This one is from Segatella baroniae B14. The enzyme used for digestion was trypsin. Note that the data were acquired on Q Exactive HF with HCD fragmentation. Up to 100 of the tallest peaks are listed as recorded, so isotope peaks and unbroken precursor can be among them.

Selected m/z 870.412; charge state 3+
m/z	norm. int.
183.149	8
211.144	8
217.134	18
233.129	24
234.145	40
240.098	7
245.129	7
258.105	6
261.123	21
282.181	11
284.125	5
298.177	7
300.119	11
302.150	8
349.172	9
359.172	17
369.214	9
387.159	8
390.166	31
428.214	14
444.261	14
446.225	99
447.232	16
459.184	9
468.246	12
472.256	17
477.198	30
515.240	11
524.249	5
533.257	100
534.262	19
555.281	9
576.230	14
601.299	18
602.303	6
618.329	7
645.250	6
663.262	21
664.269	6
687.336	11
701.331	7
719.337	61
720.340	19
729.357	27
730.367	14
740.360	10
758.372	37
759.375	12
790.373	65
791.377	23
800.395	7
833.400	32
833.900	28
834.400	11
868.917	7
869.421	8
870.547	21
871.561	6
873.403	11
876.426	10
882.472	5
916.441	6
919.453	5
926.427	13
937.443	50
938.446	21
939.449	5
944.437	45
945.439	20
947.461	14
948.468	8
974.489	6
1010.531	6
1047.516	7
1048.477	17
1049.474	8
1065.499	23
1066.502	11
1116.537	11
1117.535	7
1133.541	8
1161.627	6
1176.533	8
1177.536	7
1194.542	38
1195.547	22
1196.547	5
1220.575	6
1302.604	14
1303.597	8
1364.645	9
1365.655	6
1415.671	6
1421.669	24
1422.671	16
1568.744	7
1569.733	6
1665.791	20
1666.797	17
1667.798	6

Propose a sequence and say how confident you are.
#1 GEPYESPLAPFGGIEQFAWSPDSK: 0.99

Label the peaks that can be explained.
183.149,internal-PL-CO
211.144,internal-PL
217.134,internal-PF-CO
233.129,internal-PY-CO
234.145,y2
245.129,internal-PF
261.123,internal-PY
282.181,internal-PLA
284.125,b3
298.177,internal-SPL
300.119,internal-SPD
302.150,internal-PFG
349.172,y3
359.172,internal-PFGG
369.214,internal-SPLA
390.166,internal-EPY
428.214,y4-H2O
446.225,y4
447.232,y4+i
472.256,internal-PFGGI
477.198,internal-PYES
524.249,y9-H2O²⁺
533.257,y5
534.262,y5+i
576.230,b5
601.299,internal-PFGGIE
602.303,internal-PFGGIE+i
645.250,b6-H2O
663.262,b6
664.269,b6+i
687.336,internal-PYESPL
701.331,y6-H2O
719.337,y6
720.340,y6+i
790.373,y7
791.377,y7+i
833.400,y15²⁺
833.900,y15²⁺+i
834.400,y15²⁺+2i
873.403,b8
916.441,a9
926.427,b9-H2O
937.443,y8
938.446,y8+i
939.449,y8+2i
944.437,b9
945.439,b9+i
1048.477,y9-NH3
1049.474,y9-NH3+i
1065.499,y9
1066.502,y9+i
1176.533,y10-H2O
1177.536,y10-H2O+i
1194.542,y10
1195.547,y10+i
1196.547,y10+2i
1302.604,b13
1303.597,b13+i
1364.645,y12
1365.655,y12+i
1421.669,y13
1422.671,y13+i
1568.744,y14
1665.791,y15
1666.797,y15+i
1667.798,y15+2i

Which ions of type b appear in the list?
b3, b5, b6, b8, b9 and b13.

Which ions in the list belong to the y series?
y2, y3, y4, y5, y6, y7, y8, y9, y10, y12, y13, y14 and y15.

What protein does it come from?
Prolyl oligopeptidase family protein (PBR_2222, D8DWZ4), residues 191 to 214.

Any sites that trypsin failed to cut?
Missed cleavages: none.